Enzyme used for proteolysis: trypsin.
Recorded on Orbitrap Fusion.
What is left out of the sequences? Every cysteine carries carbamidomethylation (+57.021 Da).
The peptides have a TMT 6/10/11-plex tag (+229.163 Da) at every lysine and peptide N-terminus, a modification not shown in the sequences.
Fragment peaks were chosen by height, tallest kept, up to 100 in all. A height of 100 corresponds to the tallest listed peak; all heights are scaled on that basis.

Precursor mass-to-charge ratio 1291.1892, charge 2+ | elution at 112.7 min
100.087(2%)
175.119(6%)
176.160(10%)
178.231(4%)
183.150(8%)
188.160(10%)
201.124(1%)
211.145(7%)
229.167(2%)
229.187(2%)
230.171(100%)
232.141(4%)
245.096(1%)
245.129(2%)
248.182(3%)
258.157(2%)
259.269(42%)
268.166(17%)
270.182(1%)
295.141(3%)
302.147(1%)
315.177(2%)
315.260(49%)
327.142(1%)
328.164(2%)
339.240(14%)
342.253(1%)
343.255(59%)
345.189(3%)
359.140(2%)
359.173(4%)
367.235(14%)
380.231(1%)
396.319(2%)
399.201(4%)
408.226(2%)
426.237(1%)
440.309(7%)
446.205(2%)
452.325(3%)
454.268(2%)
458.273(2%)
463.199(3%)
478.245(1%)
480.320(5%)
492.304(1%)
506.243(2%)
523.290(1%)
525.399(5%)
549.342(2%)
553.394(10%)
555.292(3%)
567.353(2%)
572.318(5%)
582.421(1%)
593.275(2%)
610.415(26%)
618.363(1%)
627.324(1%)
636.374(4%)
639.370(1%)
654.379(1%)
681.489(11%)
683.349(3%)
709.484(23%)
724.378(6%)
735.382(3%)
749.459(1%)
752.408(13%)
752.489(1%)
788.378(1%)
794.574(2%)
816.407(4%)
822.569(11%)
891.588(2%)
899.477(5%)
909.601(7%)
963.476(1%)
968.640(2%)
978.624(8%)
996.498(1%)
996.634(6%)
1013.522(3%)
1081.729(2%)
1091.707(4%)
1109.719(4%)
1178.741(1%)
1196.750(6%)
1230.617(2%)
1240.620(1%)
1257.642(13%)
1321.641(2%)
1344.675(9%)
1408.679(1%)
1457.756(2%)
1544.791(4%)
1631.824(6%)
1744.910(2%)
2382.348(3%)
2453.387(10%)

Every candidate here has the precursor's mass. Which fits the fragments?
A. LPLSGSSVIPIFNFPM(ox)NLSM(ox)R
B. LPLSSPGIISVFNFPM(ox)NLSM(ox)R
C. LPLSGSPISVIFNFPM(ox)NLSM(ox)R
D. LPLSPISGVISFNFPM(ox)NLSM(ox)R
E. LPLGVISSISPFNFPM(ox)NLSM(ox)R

Final answer: E, LPLGVISSISPFNFPM(ox)NLSM(ox)R. Matches among the b and y ions: 4 for A, 4 for B, 4 for C, 4 for D and 11 for E.

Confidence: 99%
Identified fragments: 175.119 y1 +R; 343.255 b1 +L; 440.309 b2 +P; 553.394 b3 +L; 610.415 b4 +G; 709.484 b5 +V; 822.569 b6 +I; 909.601 b7 +S; 996.634 b8 +S; 1109.719 b9 +I; 1196.750 b10 +S; 258.157 y2-CH4SO; 345.189 y3-CH4SO; 458.273 y4-CH4SO; 572.318 y5-CH4SO; 816.407 y7-CH4SO; 963.476 y8-CH4SO; 1321.641 y11-CH4SO; 1408.679 y12-CH4SO; 891.588 b7-H2O; 978.624 b8-H2O; 1091.707 b9-H2O; 1178.741 b10-H2O; 315.260 a1; 525.399 a3; 582.421 a4; 681.489 a5; 794.574 a6; 968.640 a8; 1081.729 a9; 268.166 internal-PLG; 270.182 internal-LGV; 359.140 internal-PM(ox)N; 359.173 internal-PFN; 367.235 internal-PLGV; 446.205 internal-SPFN; 480.320 internal-PLGVI; 506.243 internal-PFNF; 567.353 internal-PLGVIS; 230.171 intact tag